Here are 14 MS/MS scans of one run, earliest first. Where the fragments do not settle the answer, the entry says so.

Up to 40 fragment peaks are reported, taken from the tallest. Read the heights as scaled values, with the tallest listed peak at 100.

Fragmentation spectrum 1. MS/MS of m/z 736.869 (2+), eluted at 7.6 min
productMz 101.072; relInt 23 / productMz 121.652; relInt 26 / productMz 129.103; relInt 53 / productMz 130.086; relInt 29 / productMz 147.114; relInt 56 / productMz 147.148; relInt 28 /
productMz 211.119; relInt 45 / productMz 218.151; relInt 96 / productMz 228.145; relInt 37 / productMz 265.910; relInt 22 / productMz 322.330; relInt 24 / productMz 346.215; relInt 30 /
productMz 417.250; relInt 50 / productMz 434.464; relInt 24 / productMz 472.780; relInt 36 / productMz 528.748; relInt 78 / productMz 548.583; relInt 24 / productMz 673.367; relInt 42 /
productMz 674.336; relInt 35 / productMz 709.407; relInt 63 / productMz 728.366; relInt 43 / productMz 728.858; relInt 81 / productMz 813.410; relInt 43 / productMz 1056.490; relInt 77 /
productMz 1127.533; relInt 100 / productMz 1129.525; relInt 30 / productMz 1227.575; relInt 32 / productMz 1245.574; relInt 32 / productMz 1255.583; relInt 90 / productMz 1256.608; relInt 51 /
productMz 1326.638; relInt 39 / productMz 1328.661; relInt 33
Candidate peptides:
* ARPNSTWNEAQAK (firm)
Protein match: Cytochrome-c oxidase (DEACI_0711, A0A8S0WEF1)
Assignments:
101.072 → Q immonium
129.103 → y1-H2O
130.086 → y1-NH3
147.114 → y1
211.119 → b2-NH3
218.151 → y2
228.145 → b2
346.215 → y3
417.250 → y4
528.748 → b9++
728.366 → precursor-NH3++
813.410 → b7
1056.490 → b9
1127.533 → b10
1227.575 → y11-H2O
1245.574 → y11
1255.583 → b11
1326.638 → b12

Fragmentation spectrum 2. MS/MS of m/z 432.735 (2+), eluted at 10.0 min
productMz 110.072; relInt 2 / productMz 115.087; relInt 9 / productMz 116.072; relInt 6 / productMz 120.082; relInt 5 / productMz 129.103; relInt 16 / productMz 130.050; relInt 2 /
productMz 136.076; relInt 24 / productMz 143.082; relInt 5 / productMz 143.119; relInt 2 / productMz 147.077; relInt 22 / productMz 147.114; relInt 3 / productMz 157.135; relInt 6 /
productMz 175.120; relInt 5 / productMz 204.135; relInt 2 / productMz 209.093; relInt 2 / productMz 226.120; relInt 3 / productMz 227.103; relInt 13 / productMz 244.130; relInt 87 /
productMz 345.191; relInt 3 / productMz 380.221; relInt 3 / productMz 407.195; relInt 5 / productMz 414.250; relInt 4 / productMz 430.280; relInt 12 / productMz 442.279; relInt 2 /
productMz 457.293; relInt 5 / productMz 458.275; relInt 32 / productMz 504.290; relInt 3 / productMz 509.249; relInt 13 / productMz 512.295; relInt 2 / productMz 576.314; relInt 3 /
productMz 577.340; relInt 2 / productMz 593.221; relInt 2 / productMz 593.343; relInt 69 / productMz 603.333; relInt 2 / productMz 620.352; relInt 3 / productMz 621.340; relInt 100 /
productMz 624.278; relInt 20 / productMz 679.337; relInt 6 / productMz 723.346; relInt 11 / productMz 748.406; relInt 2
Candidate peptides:
* RSTIYPQ (fair)
* RTSIYPQ (speculative)
The order of two neighbouring residues is in doubt.
Assignments under the best match:
130.050 → y1-NH3
136.076 → Y immonium
147.077 → y1
226.120 → y2-H2O
227.103 → y2-NH3
244.130 → y2
345.191 → b3
407.195 → y3
430.280 → a4
458.275 → b4
593.343 → a5
603.333 → b5-H2O
621.340 → b5

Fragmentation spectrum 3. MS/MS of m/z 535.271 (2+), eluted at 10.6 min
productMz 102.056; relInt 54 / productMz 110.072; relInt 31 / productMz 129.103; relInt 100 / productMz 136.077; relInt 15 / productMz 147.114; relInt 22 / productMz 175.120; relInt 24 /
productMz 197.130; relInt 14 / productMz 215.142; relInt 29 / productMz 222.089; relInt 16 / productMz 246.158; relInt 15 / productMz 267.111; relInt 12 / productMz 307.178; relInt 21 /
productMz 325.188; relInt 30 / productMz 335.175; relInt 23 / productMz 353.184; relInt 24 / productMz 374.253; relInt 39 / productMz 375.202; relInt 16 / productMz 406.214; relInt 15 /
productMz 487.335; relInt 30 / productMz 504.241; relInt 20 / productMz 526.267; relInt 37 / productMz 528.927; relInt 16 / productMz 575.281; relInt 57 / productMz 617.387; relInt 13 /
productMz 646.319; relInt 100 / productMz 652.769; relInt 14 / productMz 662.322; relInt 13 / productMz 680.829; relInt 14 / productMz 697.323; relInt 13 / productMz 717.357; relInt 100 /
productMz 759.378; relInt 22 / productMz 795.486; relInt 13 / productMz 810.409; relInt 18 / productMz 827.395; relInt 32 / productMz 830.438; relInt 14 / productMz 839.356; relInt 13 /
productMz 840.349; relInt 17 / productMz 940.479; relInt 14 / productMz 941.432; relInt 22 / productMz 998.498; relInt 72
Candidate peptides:
* AQ[Ammonia-loss]GLAAAEAER (fair)
Assignments:
102.056 → E immonium
175.120 → y1
222.089 → b3-H2O
325.188 → a4
335.175 → b4-H2O
353.184 → b4
375.202 → y3
406.214 → b5-H2O
504.241 → y4
526.267 → precursor-H2O++
575.281 → y5
646.319 → y6
717.357 → y7
830.438 → y8
998.498 → y10

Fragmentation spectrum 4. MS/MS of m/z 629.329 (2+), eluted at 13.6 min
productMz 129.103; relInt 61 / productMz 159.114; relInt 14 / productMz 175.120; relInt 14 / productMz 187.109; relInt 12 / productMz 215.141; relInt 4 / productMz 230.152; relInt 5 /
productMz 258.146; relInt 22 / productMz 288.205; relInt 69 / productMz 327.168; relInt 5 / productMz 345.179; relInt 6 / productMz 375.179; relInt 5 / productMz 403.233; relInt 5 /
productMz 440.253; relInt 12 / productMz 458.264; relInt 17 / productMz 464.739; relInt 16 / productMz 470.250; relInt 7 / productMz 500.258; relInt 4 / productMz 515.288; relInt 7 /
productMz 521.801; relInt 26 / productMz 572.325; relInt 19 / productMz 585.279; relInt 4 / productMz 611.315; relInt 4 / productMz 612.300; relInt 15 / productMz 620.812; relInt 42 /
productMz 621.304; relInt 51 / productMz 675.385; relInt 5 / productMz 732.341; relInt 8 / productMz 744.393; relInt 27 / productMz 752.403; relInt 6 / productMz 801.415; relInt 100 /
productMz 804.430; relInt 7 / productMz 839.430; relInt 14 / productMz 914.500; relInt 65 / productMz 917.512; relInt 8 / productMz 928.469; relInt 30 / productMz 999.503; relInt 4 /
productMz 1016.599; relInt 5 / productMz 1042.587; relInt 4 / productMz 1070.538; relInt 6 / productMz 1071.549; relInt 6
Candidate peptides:
* SVAAPVFDHTGR with an M+1 precursor (firm)
Protein match: Glycerol operon regulatory protein (DEACI_1404, A0A8S0XBC8)
Assignments:
159.114 → a2
175.120 → y1
187.109 → b2
230.152 → a3
258.146 → b3
464.739 → y8++
470.250 → y4
500.258 → y9++
585.279 → y5
732.341 → y6
928.469 → y8
999.503 → y9
1070.538 → y10
1071.549 → y10 isotope

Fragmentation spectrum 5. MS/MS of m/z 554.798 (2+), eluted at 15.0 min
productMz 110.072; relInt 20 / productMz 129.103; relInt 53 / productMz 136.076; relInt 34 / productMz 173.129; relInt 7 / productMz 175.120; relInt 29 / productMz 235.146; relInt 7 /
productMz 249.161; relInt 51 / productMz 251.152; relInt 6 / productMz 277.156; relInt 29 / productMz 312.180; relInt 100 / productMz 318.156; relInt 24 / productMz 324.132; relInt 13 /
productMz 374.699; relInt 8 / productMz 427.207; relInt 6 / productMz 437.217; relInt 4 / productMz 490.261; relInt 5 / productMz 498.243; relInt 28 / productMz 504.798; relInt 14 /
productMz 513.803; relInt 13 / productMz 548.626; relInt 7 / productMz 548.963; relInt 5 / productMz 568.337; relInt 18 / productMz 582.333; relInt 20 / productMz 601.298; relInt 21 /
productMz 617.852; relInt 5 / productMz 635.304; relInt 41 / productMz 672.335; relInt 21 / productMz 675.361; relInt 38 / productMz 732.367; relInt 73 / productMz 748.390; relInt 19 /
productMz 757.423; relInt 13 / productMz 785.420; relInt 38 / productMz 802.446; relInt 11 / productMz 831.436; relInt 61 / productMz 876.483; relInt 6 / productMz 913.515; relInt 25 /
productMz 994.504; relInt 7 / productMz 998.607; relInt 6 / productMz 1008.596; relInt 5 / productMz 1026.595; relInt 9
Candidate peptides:
* LYVGGQDVTR with an M+1 precursor (firm)
Protein match: Glycosyl transferase group 1 (DEACI_2091, A0A8S0Y0H3)
Assignments:
136.076 → Y immonium
175.120 → y1
249.161 → a2
277.156 → b2
601.298 → b6-NH3
732.367 → y7
831.436 → y8
994.504 → y9

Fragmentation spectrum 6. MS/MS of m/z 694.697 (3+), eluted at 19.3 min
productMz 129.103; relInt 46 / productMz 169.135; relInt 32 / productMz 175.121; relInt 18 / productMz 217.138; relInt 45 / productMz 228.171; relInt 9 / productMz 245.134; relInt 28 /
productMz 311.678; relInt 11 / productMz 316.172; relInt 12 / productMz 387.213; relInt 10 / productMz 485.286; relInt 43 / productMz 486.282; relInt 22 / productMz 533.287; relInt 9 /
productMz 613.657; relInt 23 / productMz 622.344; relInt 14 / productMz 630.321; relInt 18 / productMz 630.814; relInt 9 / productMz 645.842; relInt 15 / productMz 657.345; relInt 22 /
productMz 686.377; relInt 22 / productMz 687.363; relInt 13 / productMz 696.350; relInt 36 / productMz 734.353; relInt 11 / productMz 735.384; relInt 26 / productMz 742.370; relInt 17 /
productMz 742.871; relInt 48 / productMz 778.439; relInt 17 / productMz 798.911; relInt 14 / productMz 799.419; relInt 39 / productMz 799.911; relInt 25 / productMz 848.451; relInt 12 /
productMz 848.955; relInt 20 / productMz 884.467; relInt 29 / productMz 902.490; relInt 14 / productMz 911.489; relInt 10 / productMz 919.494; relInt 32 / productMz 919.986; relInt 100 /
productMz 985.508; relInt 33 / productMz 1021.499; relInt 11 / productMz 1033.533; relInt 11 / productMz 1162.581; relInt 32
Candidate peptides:
* IMAAVLPEKDVDGVHPVNR with a sodium ion in place of a proton (+21.982 Da) (unlocalised) (good)
Protein match: Bifunctional protein FolD (folD, A0A8S0WGR9)
Assignments:
175.121 → y1
217.138 → a2
245.134 → b2
311.678 → y5++
316.172 → b3
387.213 → b4
485.286 → y4
486.282 → b5
622.344 → y5
742.370 → y13++
778.439 → y7
798.911 → y14++
799.419 → b15++
848.451 → y15++
848.955 → y15++ isotope
919.494 → y17++

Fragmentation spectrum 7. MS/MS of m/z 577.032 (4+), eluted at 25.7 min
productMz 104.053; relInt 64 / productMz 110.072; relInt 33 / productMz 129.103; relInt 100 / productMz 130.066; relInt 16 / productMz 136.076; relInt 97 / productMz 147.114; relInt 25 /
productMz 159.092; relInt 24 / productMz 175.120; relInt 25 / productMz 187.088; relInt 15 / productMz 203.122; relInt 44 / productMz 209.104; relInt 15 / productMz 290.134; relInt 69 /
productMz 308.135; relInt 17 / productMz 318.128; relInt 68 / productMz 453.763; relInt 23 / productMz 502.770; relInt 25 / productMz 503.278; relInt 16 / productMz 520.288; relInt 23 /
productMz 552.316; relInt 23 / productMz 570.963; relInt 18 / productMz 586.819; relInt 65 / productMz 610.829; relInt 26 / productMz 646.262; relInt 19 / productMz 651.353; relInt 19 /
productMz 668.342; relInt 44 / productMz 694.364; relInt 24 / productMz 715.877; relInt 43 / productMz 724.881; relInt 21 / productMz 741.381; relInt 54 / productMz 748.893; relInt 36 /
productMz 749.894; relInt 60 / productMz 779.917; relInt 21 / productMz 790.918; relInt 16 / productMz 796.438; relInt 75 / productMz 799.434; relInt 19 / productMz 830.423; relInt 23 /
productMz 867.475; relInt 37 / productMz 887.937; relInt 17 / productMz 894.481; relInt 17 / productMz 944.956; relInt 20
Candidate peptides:
* MWVNDYNN[Ammonia-loss]LPAHAPFGGYKK (speculative)
* MWVNDYN[Ammonia-loss]NLPAHAPFGGYKK (speculative)
Same sequence; the site is what is uncertain.
Assignments under the best match:
104.053 → M immonium
110.072 → H immonium
129.103 → y1-H2O
136.076 → Y immonium
147.114 → y1
159.092 → W immonium
209.104 → int. AH
290.134 → a2
318.128 → b2
502.770 → y9++
552.316 → y5
586.819 → y11++
646.262 → b5
748.893 → y14++
796.438 → y7
830.423 → y15++
867.475 → y8
887.937 → y16++
944.956 → y17++

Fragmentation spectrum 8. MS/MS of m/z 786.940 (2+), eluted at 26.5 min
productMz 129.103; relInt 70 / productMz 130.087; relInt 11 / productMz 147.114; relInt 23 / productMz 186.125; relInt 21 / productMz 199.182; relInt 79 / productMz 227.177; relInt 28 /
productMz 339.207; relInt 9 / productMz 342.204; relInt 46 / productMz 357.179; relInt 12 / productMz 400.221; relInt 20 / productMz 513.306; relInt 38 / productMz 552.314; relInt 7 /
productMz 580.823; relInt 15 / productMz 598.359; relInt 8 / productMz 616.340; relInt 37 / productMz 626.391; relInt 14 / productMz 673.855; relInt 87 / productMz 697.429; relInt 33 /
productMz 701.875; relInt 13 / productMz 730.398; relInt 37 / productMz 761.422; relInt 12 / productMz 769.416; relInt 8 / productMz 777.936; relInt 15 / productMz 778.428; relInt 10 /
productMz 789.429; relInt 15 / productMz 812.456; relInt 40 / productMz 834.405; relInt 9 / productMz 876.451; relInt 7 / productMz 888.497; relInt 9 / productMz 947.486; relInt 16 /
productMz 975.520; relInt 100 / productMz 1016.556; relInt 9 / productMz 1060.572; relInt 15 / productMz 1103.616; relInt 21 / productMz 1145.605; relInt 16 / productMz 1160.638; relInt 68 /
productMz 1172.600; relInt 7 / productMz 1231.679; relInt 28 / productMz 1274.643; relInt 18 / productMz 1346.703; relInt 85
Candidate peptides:
* LIDAGKYDAIIN[Ammonia-loss]GVK (fair)
Assignments:
129.103 → y1-H2O
130.087 → y1-NH3
147.114 → y1
186.125 → int. GK
199.182 → a2
227.177 → b2
342.204 → b3
357.179 → int. IDAG
400.221 → y4
513.306 → y5
552.314 → y10++
580.823 → y11++
598.359 → b6
616.340 → y12++
626.391 → y6
673.855 → y13++
697.429 → y7
730.398 → y14++
761.422 → b7
777.936 → precursor-H2O++
778.428 → precursor-NH3++
812.456 → y8
876.451 → b8
947.486 → b9
975.520 → y9
1060.572 → b10
1103.616 → y10
1160.638 → y11
1231.679 → y12
1346.703 → y13

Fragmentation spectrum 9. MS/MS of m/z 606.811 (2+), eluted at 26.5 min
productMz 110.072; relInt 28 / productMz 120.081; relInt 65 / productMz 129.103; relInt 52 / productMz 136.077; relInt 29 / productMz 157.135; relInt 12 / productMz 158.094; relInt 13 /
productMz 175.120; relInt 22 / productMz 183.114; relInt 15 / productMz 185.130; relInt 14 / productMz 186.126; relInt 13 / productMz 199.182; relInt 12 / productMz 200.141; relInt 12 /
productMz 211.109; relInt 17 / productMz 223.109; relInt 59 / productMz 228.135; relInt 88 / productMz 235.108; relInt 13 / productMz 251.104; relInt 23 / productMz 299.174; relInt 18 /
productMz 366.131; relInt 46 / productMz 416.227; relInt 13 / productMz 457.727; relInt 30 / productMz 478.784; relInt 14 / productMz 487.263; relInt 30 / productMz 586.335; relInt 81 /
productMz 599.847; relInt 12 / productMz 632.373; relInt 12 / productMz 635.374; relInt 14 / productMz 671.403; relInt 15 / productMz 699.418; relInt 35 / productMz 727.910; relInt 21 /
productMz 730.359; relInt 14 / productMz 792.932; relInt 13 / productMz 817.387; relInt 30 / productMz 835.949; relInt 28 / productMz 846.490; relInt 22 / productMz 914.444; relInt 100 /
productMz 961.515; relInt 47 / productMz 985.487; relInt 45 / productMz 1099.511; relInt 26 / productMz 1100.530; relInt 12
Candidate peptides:
* INAPSAW[Oxidation]FYK (fair)
Assignments:
120.081 → F immonium
129.103 → y1-H2O
136.077 → Y immonium
200.141 → a2
211.109 → b2-NH3
228.135 → b2
299.174 → b3
457.727 → y7++
730.359 → y5
817.387 → y6
914.444 → y7
985.487 → y8
1099.511 → y9

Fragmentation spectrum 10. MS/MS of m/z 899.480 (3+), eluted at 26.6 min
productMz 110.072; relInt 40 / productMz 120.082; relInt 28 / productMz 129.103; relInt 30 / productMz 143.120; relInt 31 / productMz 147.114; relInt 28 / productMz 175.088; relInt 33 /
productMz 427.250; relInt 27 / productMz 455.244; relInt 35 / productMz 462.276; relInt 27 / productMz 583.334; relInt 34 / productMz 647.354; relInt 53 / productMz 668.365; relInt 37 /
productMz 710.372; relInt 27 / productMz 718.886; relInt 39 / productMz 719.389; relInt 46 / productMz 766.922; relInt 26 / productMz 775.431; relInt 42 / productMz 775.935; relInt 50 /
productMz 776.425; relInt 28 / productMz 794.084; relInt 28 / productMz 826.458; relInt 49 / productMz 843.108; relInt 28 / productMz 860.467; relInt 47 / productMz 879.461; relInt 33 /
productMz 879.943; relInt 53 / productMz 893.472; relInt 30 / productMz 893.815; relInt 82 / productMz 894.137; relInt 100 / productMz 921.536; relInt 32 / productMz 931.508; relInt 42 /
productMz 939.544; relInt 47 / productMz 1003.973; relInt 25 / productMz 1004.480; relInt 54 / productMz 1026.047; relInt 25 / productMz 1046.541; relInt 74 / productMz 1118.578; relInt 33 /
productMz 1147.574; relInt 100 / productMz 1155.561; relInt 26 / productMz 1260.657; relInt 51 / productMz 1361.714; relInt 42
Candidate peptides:
* GIFHKDKLPNGQTLTDANVGQW[Oxidation]IK (fair)
Assignments:
110.072 → H immonium
120.082 → F immonium
129.103 → y1-H2O
143.120 → a2
147.114 → y1
427.250 → a4
455.244 → b4
462.276 → y3
583.334 → b5
647.354 → y5
668.365 → b12++
710.372 → b13-NH3++
718.886 → b13++
719.389 → b13++ isotope
766.922 → b14-NH3++
775.431 → b14++
775.935 → b14++ isotope
826.458 → b7
860.467 → y7
879.461 → y16++
893.472 → precursor-H2O+++
893.815 → precursor-NH3+++
921.536 → b8-H2O
931.508 → y8
939.544 → b8
1046.541 → y9
1147.574 → y10
1260.657 → y11
1361.714 → y12

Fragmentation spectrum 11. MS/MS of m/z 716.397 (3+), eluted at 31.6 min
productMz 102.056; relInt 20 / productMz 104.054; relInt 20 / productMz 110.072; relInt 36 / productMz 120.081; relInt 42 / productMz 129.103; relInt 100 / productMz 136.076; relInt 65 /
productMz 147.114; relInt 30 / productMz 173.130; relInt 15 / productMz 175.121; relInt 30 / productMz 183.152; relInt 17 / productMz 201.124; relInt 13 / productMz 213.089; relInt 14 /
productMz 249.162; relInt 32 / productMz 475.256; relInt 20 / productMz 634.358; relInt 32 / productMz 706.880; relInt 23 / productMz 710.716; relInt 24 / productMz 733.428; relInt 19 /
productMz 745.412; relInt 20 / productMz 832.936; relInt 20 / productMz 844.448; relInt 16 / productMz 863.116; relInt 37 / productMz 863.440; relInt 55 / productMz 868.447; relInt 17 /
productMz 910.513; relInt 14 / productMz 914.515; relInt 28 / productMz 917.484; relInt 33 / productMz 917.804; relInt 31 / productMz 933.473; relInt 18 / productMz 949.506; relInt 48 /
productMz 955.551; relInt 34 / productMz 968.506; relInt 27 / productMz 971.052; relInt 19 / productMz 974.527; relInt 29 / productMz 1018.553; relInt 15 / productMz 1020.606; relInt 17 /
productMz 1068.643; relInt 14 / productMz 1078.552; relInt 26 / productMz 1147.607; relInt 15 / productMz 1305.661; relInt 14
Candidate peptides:
* KALGLAGVMGGLESEVTEKTR with an M+1 precursor (good)
Protein match: Phenylalanine--tRNA ligase beta subunit (pheT, A0A8S0WEA0)
Assignments:
102.056 → E immonium
104.054 → M immonium
175.121 → y1
475.256 → y8++
634.358 → y5
733.428 → y6
917.484 → y18++
949.506 → y8
955.551 → b11
1068.643 → b12
1078.552 → y9

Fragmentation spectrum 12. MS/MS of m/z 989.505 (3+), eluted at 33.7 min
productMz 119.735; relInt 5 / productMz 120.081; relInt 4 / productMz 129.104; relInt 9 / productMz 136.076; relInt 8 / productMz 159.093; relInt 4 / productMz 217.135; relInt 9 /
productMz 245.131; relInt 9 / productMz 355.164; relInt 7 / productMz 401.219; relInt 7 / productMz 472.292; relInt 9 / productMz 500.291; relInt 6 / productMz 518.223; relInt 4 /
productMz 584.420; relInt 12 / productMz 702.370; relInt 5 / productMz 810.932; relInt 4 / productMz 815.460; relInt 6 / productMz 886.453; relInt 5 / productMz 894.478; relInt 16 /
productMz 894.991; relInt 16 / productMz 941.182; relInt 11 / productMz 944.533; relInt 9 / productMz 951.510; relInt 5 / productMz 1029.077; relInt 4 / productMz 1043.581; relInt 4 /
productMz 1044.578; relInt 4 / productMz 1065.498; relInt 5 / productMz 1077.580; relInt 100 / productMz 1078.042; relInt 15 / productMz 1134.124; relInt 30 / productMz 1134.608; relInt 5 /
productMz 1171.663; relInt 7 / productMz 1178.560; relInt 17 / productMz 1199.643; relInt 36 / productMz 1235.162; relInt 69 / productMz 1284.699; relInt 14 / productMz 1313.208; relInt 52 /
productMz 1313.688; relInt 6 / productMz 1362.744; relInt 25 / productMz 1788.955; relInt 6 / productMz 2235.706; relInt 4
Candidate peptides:
* NKEQDYTWIPAADYVQVMNDPVLKK with an M+1 precursor (tentative)
Assignments:
129.104 → y1-H2O
136.076 → Y immonium
159.093 → W immonium
355.164 → b3-NH3
584.420 → y5
894.478 → y16++
944.533 → y8
1171.663 → y10
1178.560 → b9

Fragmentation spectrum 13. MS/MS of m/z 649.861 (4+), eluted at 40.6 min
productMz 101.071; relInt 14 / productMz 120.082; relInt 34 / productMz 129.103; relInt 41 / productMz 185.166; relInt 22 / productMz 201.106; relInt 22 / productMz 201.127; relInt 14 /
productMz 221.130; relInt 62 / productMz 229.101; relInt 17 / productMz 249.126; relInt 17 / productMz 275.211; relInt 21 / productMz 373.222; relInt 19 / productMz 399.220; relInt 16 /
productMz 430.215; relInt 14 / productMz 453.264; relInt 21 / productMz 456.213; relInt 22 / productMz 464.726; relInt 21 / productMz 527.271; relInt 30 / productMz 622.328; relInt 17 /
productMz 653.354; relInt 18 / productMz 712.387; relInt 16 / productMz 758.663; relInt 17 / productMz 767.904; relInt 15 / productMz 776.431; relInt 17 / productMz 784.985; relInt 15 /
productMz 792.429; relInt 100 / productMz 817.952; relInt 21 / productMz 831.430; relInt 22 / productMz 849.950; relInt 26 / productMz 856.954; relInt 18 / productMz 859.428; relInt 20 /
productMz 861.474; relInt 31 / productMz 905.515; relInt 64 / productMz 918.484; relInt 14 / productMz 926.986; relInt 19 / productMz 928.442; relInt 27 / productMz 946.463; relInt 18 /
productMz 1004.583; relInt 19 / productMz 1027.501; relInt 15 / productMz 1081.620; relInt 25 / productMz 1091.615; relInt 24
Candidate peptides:
* IERVFPMAVQFNASVIGLTMDKK with an M+2 precursor (good)
Protein match: Dihydropteroate synthase, DHPS (DEACI_1300, A0A8S0XC08)
Assignments:
101.071 → Q immonium
120.082 → F immonium
129.103 → y1-H2O
201.106 → int. PM-CO
229.101 → int. PM
275.211 → y2
430.215 → int. MAVQ
453.264 → y8++
622.328 → y5
712.387 → y13++
767.904 → y14-NH3++
792.429 → y7
861.474 → y16++
905.515 → y8
918.484 → y17-NH3++
926.986 → y17++
1004.583 → y9
1091.615 → y10

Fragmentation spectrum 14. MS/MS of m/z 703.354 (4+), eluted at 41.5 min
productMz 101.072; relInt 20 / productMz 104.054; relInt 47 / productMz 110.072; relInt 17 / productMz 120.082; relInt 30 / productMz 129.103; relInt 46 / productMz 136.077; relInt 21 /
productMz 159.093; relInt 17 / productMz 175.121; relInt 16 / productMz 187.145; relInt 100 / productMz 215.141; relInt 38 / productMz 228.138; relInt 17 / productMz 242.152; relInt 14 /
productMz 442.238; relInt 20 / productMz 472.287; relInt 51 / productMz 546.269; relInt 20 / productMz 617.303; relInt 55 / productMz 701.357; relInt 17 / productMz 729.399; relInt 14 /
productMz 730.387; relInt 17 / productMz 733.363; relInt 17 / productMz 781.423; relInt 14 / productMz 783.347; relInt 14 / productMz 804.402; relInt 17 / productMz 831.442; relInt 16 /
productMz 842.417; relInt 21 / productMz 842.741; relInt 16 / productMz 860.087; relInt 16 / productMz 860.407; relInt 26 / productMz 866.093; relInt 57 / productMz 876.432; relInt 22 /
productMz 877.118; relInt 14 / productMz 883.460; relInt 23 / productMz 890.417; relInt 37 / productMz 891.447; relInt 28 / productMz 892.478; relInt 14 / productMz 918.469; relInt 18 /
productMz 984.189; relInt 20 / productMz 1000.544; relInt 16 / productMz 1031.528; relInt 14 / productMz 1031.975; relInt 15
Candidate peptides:
* TLADISKDLGEAMPGLEISTIAENQR + a potassium ion in place of a proton (+37.956 Da) (site open) (tentative)
Assignments:
101.072 → Q immonium
104.054 → M immonium
175.121 → y1
187.145 → a2
215.141 → b2
546.269 → y4
617.303 → y5
730.387 → y6
733.363 → y13++
831.442 → y7
842.417 → y23+++
866.093 → y24+++
890.417 → b17++
918.469 → y8

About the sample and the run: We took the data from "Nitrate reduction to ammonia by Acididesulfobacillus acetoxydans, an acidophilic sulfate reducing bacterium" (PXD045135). Biological source: Acididesulfobacillus acetoxydans. Experimental condition: strain: DSM 29876; material: cells; medium: anoxic basal medium with glycerol and yeast extract; time: mid-exponential phase; treatment: nitrate as electron acceptor (20 mM nitrate). Digestion: trypsin. The instrument was Orbitrap Exploris 480, and the fragmentation method was HCD.